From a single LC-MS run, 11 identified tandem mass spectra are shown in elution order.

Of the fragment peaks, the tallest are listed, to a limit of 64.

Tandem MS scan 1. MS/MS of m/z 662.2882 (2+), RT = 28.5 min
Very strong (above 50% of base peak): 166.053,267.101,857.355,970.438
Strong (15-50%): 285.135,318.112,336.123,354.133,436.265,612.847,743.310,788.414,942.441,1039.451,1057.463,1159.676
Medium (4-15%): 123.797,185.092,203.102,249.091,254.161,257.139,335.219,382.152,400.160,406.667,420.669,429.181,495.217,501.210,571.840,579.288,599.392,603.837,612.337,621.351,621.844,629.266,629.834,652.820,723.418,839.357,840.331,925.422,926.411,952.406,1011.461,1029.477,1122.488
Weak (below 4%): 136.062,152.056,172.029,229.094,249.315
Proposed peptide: HFDTQNNISTM(+15.99) [very high]
Elemental formula: C54H82N16O21S; Protein: ATP-dependent DNA/RNA helicase DHX36 (DHX36, Q9H2U1); Residues: 576-586; Measured neutral mass: 1322.562 Da
Annotated peaks: 166.053 [y1] | 203.102 [y2-CH4SO] | 229.094 [int NN] | 249.091 [y2-H2O] | 257.139 [a2] | 267.101 [y2] | 285.135 [b2] | 336.123 [y3-H2O] | 354.133 [y3] | 382.152 [b3-H2O] | 400.160 [b3] | 420.669 [b7-NH3++] | 429.181 [b7++] | 501.210 [b4] | 629.266 [b5] | 743.310 [b6] | 840.331 [b7-NH3] | 857.355 [b7] | 942.441 [a8] | 970.438 [b8] | 1029.477 [a9] | 1057.463 [b9]

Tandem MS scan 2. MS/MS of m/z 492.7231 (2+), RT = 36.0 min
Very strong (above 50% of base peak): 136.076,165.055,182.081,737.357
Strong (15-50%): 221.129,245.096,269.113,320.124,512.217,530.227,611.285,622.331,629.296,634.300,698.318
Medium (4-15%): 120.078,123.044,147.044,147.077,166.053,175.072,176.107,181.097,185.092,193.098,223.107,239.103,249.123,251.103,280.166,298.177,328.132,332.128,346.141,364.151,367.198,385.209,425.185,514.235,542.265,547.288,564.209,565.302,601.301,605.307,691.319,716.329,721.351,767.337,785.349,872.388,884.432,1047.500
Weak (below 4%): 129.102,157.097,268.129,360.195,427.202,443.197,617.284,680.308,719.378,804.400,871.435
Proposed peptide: SPM(+15.99)PTVSSY [very high]
Elemental formula: C42H65N9O16S; Protein: Homeobox protein cut-like 1 (CUX1, P39880); Residues: 749-757; Measured neutral mass: 983.432 Da
Annotated peaks: 136.076 [imm(Y)] | 147.077 [int SS-CO] | 157.097 [a2] | 175.072 [int SS] | 182.081 [y1] | 185.092 [b2] | 245.096 [int PM(+15.99)] | 251.103 [y2-H2O] | 268.129 [b3-CH4SO] | 269.113 [y2] | 280.166 [int PTV-H2O] | 298.177 [int PTV] | 328.132 [int M(+15.99)PT-H2O] | 332.128 [b3] | 346.141 [int M(+15.99)PT] | 385.209 [int PTVS] | 443.197 [int PM(+15.99)PT] | 512.217 [b5-H2O] | 530.227 [b5] | 542.265 [int PM(+15.99)PTV] | 565.302 [b6-CH4SO] | 601.301 [a6] | 611.285 [b6-H2O] | 629.296 [b6] | 698.318 [b7-H2O] | 716.329 [b7] | 785.349 [b8-H2O]

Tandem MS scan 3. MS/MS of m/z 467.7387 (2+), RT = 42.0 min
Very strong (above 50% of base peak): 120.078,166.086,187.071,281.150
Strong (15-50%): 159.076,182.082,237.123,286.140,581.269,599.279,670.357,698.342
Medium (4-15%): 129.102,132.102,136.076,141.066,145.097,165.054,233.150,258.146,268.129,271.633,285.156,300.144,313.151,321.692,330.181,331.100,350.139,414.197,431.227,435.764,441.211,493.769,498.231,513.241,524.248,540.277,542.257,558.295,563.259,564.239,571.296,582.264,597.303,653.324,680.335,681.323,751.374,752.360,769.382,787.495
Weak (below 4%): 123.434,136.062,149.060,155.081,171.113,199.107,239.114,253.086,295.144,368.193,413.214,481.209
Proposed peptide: TPSQQGVAF [very high]
Elemental formula: C41H63N11O14; Protein: SNW domain-containing protein 1 (SNW1, Q13573); Residues: 180-188; Measured neutral mass: 933.463 Da
Annotated peaks: 166.086 [y1] | 171.113 [a2] | 199.107 [b2] | 237.123 [y2] | 258.146 [a3] | 268.129 [b3-H2O] | 285.156 [int QGV] | 286.140 [b3] | 313.151 [int PSQ] | 413.214 [int QQGV] | 414.197 [b4] | 441.211 [int PSQQ] | 498.231 [int PSQQG] | 524.248 [b5-H2O] | 542.257 [b5] | 581.269 [b6-H2O] | 597.303 [int PSQQGV] | 599.279 [b6] | 680.335 [b7-H2O] | 681.323 [b7-NH3] | 698.342 [b7] | 751.374 [b8-H2O] | 752.360 [b8-NH3] | 769.382 [b8]

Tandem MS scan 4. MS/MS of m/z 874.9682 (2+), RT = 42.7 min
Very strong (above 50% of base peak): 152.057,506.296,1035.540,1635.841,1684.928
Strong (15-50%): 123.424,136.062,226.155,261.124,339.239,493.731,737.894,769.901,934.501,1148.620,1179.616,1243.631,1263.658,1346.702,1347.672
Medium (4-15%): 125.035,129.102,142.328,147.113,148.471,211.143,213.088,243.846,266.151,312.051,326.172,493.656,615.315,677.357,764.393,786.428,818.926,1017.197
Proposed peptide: LPKM(+15.99)DITGLSGNPYVK [very high]
Elemental formula: C78H129N19O24S; Protein: Synaptotagmin-11 (SYT11, Q9BT88); Residues: 318-333; Measured neutral mass: 1747.922 Da
Annotated peaks: 129.102 [y1-H2O] | 147.113 [y1] | 211.143 [b2] | 226.155 [int PK] | 261.124 [int PY] | 339.239 [b3] | 506.296 [y4] | 677.357 [y6] | 737.894 [y14-CH4SO++] | 764.393 [y7] | 769.901 [y14++] | 934.501 [y9] | 1035.540 [y10] | 1148.620 [y11] | 1243.631 [b12] | 1263.658 [y12] | 1346.702 [y13-CH4SO] | 1635.841 [y15]

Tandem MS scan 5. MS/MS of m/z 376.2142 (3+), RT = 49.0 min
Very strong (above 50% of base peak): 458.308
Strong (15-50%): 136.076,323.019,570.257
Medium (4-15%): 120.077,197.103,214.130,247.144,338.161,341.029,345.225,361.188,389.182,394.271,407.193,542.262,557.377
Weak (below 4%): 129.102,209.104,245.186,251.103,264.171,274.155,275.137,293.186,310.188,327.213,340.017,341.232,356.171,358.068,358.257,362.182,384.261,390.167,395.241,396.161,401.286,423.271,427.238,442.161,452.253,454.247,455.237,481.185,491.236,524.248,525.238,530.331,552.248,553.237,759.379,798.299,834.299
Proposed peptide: KYDYVGRLL [very high]
Elemental formula: C53H83N13O14; Protein: Membrane-associated progesterone receptor component 2 (PGRMC2, O15173); Residues: 193-201; Measured neutral mass: 1125.621 Da
Annotated peaks: 136.076 [imm(Y)] | 214.130 [int GR] | 245.186 [y2] | 264.171 [a2] | 274.155 [b2-H2O] | 275.137 [b2-NH3] | 327.213 [int GRL] | 384.261 [y3-NH3] | 389.182 [b3-H2O] | 390.167 [b3-NH3] | 401.286 [y3] | 407.193 [b3] | 442.161 [int YDY] | 458.308 [y4] | 542.262 [a4] | 552.248 [b4-H2O] | 557.377 [y5] | 570.257 [b4]

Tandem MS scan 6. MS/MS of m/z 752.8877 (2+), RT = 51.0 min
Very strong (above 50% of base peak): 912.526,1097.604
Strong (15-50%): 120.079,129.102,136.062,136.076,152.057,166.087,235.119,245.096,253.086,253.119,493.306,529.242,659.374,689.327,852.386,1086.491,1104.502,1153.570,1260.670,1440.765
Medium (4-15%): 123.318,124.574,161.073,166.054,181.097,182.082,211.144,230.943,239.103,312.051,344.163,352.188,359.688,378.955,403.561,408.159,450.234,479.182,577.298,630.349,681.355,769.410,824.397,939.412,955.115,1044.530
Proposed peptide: M(+15.99)PYGQPRPPILGY [very high]
Elemental formula: C70H105N17O18S; Protein: Serrate RNA effector molecule homolog (SRRT, Q9BXP5); Residues: 796-808; Measured neutral mass: 1503.761 Da
Annotated peaks: 136.076 [imm(Y)] | 181.097 [b2-CH4SO] | 182.082 [y1] | 239.103 [y2] | 245.096 [b2] | 344.163 [b3-CH4SO] | 352.188 [y3] | 408.159 [b3] | 529.242 [b5-CH4SO] | 577.298 [b10++] | 659.374 [y6] | 912.526 [y8] | 1097.604 [y10] | 1153.570 [b10] | 1260.670 [y11]

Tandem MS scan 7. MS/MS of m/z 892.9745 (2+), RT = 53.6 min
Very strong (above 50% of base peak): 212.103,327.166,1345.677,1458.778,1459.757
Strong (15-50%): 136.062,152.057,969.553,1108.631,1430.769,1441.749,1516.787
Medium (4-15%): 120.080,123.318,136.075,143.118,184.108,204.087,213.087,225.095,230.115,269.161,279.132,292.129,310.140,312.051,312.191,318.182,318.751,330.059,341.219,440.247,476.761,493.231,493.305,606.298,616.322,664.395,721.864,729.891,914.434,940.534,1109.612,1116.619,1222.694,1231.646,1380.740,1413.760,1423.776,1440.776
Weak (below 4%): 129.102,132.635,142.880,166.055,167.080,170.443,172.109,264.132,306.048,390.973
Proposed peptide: VAFVKHSTVFDNLPNP [high]
Elemental formula: C83H125N21O23; Protein: Serotransferrin (TF, Q29443); Residues: 225-240; Measured neutral mass: 1783.934 Da
Annotated peaks: 120.080 [imm(F)] | 143.118 [a2] | 212.103 [y2-H2O] | 213.087 [y2-NH3] | 230.115 [y2] | 310.140 [y3-NH3] | 318.182 [b3] | 327.166 [y3] | 440.247 [y4] | 476.761 [b9-NH3++] | 616.322 [b11++] | 664.395 [b6-H2O] | 729.891 [b13++] | 969.553 [b9] | 1116.619 [b10] | 1231.646 [b11] | 1345.677 [b12] | 1440.776 [b13-H2O] | 1441.749 [b13-NH3] | 1458.778 [b13]

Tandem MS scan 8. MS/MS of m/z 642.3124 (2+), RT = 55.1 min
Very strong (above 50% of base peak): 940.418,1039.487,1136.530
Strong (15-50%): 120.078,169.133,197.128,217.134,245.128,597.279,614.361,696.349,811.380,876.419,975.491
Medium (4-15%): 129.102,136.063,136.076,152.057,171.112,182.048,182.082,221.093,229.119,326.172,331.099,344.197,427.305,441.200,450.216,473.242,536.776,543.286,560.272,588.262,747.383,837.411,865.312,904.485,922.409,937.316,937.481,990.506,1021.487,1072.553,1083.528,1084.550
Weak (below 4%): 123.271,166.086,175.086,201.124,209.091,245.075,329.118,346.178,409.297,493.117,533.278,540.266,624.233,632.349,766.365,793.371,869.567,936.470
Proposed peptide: FPVEDVFRQM(+15.99) [very high]
Elemental formula: C58H86N14O17S; Protein: Zinc finger protein 638 (ZNF638, Q14966); Residues: 263-272; Measured neutral mass: 1282.610 Da
Annotated peaks: 120.078 [imm(F)] | 169.133 [int PV-CO] | 197.128 [int PV] | 201.124 [int VE-CO] | 217.134 [a2] | 229.119 [int VE] | 245.075 [int ED] | 245.128 [b2] | 326.172 [int PVE] | 344.197 [b3] | 441.200 [int PVED] | 450.216 [y3] | 473.242 [b4] | 540.266 [int PVEDV] | 560.272 [a5] | 588.262 [b5] | 597.279 [y4] | 632.349 [y5-CH4SO] | 696.349 [y5] | 747.383 [y6-CH4SO] | 793.371 [y6-H2O] | 811.380 [y6] | 876.419 [y7-CH4SO] | 922.409 [y7-H2O] | 940.418 [y7] | 975.491 [y8-CH4SO] | 990.506 [b8] | 1021.487 [y8-H2O] | 1039.487 [y8] | 1136.530 [y9]

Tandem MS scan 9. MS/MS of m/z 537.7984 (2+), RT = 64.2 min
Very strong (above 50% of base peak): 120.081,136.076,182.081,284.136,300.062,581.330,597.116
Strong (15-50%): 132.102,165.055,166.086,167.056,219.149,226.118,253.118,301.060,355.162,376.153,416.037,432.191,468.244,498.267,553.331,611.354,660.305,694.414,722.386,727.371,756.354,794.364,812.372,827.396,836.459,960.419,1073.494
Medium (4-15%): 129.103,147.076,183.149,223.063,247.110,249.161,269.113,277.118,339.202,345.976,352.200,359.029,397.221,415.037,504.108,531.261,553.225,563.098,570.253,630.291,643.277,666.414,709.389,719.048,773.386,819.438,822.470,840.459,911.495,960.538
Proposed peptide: LPQELLQAY [very high]
Elemental formula: C50H79N11O15; Protein: 11-beta-hydroxysteroid dehydrogenase type 2 (HSD11B2, P80365); Residues: 287-295; Measured neutral mass: 1073.582 Da
Annotated peaks: 136.076 [imm(Y)] | 182.081 [y1] | 183.149 [a2] | 253.118 [y2] | 339.202 [b3] | 355.162 [int PQE] | 468.244 [b4] | 553.331 [a5] | 581.330 [b5] | 666.414 [a6] | 694.414 [b6] | 709.389 [int PQELLQ] | 822.470 [b7]

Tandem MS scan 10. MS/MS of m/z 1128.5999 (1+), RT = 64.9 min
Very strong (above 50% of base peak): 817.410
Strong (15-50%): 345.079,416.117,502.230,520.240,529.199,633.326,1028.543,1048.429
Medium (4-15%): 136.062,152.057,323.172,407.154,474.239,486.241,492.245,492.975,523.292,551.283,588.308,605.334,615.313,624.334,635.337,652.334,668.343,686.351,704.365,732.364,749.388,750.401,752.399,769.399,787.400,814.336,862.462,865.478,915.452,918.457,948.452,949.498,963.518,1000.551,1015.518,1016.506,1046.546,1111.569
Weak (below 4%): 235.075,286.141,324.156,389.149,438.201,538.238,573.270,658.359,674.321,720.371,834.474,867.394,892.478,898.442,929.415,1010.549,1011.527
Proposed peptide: IPTPPENITF [very high]
Elemental formula: C53H81N11O16; Protein: E3 ubiquitin-protein ligase TRIP12 (TRIP12, Q14669); Residues: 1455-1464; Measured neutral mass: 1127.593 Da
Annotated peaks: 324.156 [int PPE] | 438.201 [int PPEN] | 551.283 [int PPENI] | 635.337 [b6] | 652.334 [int PPENIT] | 732.364 [b7-NH3] | 749.388 [b7] | 817.410 [y7] | 834.474 [a8] | 862.462 [b8] | 918.457 [y8] | 963.518 [b9] | 1015.518 [y9] | 1111.569 [prec-NH3]

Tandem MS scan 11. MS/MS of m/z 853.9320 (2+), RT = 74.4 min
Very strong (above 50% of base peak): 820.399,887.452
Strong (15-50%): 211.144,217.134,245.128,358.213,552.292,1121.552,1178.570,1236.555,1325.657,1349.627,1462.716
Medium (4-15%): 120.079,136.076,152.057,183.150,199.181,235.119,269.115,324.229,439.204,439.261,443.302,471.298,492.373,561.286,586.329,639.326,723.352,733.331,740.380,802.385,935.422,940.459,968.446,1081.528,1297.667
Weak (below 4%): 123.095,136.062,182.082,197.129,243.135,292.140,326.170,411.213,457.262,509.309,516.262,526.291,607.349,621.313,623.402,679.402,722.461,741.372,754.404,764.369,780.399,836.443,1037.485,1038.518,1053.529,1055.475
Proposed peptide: FPLIDSVDPHGFISY [very high]
Elemental formula: C82H115N17O23; Protein: Mitochondrial import inner membrane translocase subunit TIM50 (TIMM50, Q3ZCQ8); Residues: 202-216; Measured neutral mass: 1705.849 Da
Annotated peaks: 120.079 [imm(F)] | 136.076 [imm(Y)] | 182.082 [y1] | 183.150 [int PL-CO] | 211.144 [int PL] | 217.134 [a2] | 235.119 [int PH] | 245.128 [b2] | 269.115 [y2] | 292.140 [int PHG] | 324.229 [int PLI] | 358.213 [b3] | 443.302 [a4] | 471.298 [b4] | 526.291 [int PLIDS] | 552.292 [int PHGFI] | 561.286 [b10++] | 586.329 [b5] | 639.326 [int PHGFIS] | 723.352 [y6] | 754.404 [b7-H2O] | 780.399 [y14++] | 802.385 [y7-H2O] | 820.399 [y7] | 887.452 [b8] | 935.422 [y8] | 1121.552 [b10] | 1178.570 [b11] | 1236.555 [y11] | 1297.667 [a12] | 1325.657 [b12] | 1349.627 [y12] | 1462.716 [y13]

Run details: The sample material stems from Homo sapiens. Experimental condition: strain: C1R.B*35:01; material: B-lymphoblastoid cells; genotype: transfected with HLA-B*35:01; treatment: uninfected; extract: HLA class I peptides immunopurified with W6/32 antibody; fraction: pool 3. Sample preparation did not include digestion with a protease. The experiment used Q Exactive as its mass spectrometer.